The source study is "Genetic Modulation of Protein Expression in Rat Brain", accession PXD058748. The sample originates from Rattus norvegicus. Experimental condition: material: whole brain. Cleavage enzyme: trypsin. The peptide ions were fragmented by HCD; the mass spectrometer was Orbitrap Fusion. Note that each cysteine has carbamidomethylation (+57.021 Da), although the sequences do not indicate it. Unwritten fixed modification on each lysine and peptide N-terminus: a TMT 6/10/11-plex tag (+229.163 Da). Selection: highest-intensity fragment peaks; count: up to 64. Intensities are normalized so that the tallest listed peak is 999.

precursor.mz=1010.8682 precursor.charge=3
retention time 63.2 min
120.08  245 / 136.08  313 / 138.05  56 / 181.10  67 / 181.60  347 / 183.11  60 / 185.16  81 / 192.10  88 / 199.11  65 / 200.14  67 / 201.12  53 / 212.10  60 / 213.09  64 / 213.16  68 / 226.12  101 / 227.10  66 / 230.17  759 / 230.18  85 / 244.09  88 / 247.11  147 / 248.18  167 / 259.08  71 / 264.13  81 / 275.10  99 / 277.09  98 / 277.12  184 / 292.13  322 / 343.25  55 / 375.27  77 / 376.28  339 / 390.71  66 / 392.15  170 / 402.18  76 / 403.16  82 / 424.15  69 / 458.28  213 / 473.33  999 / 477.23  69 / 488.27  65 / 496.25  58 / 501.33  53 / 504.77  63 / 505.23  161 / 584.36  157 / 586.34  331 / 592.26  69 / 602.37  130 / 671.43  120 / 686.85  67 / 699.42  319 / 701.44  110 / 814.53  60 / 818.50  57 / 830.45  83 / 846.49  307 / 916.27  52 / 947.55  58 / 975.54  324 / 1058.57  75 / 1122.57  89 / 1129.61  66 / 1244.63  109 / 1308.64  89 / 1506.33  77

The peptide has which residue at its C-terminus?
K, lysine.

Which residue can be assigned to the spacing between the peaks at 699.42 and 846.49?
The observed gap, 147.07, agrees with the residue mass of phenylalanine (F), 147.07.

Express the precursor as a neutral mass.
3029.583 Da = 3 × (m/z − 1.00728).

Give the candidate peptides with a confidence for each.
- LDQLFEM[Oxidation]ADQYQYQVVLVEPK (99%)

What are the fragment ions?
473.33	y2+
230.17	cleaved tag
376.28	y1+
586.34	b3+
975.54	b6+
292.13	QY internal
699.42	b4+
136.08	Y immonium
846.49	b5+
120.08	F immonium
458.28	b2+
277.12	FE internal
584.36	y3-H2O+
602.37	y3+
671.43	a4+
701.44	y4+
1244.63	b9-CH4SO+
277.09	EM[Oxidation] internal
1122.57	b7+
1308.64	b9+
244.09	DQ internal
185.16	VL-CO internal
264.13	QY-CO internal
1058.57	b7-CH4SO+
259.08	EM[Oxidation]-H2O internal
424.15	FEM[Oxidation] internal
213.16	VL internal
227.10	EP internal
1129.61	b8-CH4SO+
199.11	EP-CO internal
814.53	y5+
818.50	a5+
343.25	b1+